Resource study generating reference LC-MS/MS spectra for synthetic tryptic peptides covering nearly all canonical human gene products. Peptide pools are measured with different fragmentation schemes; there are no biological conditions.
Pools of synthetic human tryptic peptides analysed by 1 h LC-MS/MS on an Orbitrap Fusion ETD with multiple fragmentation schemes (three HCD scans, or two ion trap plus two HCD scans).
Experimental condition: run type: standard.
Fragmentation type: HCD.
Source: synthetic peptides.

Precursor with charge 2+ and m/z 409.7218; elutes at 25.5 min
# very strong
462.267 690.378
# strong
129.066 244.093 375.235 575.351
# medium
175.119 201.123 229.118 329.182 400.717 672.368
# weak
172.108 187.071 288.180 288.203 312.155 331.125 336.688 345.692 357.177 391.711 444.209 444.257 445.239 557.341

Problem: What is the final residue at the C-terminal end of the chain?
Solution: R (arginine).

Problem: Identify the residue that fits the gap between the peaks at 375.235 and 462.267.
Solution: A difference of 87.032 is observed; it matches serine (S), residue mass 87.032.

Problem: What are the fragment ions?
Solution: y1 = 175.119, y2 = 288.203, y3 = 375.235, y4 = 462.267, y5 = 575.351, y5²⁺ = 288.180, y6 = 690.378, y6²⁺ = 345.692, b2 = 129.066, b3 = 244.093, b4 = 357.177, b5 = 444.209, y4-H2O = 444.257, y4-NH3 = 445.239, y5-H2O = 557.341, y6-H2O = 672.368, y6-H2O²⁺ = 336.688, a4 = 329.182, p-H2O²⁺ = 400.717, int(AD) = 187.071, int(LS) = 201.123, int(DL) = 229.118

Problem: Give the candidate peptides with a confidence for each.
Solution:
1. GADLSSLR | almost certain, 99%

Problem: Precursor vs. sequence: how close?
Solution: By calculation the m/z is 409.7220, which means an error of -0.4 ppm.